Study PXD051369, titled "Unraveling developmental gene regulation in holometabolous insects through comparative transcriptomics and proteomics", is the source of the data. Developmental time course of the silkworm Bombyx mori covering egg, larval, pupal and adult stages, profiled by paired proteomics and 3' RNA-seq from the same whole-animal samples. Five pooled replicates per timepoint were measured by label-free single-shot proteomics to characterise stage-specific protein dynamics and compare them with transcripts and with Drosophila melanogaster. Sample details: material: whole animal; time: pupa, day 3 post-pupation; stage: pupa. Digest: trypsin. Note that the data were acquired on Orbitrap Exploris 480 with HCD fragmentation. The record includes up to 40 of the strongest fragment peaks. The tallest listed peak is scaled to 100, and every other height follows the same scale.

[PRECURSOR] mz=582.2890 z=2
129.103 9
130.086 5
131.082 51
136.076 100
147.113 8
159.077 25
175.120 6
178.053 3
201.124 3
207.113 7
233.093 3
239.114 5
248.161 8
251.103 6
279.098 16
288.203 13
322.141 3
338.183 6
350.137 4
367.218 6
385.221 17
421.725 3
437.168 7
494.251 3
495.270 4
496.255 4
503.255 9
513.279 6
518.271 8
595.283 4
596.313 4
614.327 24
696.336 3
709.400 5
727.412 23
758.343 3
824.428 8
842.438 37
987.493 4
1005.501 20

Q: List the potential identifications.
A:
  SAYDLTQHTK (99%)

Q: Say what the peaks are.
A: 147.113 (y1+ +K), 248.161 (y2+ +T), 385.221 (y3+ +H), 513.279 (y4+ +Q), 614.327 (y5+ +T), 727.412 (y6+ +L), 842.438 (y7+ +D), 421.725 (y7++), 1005.501 (y8+ +Y), 503.255 (y8++), 159.077 (b2+ +SA), 322.141 (b3+ +Y), 437.168 (b4+ +D), 129.103 (y1-H2O+), 130.086 (y1-NH3+), 495.270 (y4-H2O+), 496.255 (y4-NH3+), 596.313 (y5-H2O+), 709.400 (y6-H2O+), 824.428 (y7-H2O+), 987.493 (y8-H2O+), 494.251 (y8-H2O++), 131.082 (a2+), 239.114 (internal-HT), 251.103 (internal-YD-CO), 279.098 (internal-YD), 350.137 (internal-AYD), 136.076 (immonium Y)

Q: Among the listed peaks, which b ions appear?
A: b2, b3 and b4.

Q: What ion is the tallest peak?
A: m/z 136.076 is assigned as immonium Y, that is, the immonium ion of tyrosine.

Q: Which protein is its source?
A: Glycine--tRNA ligase (GlyRS, Q04451), residues 461 to 470; it is shared, with other genes numbering 1.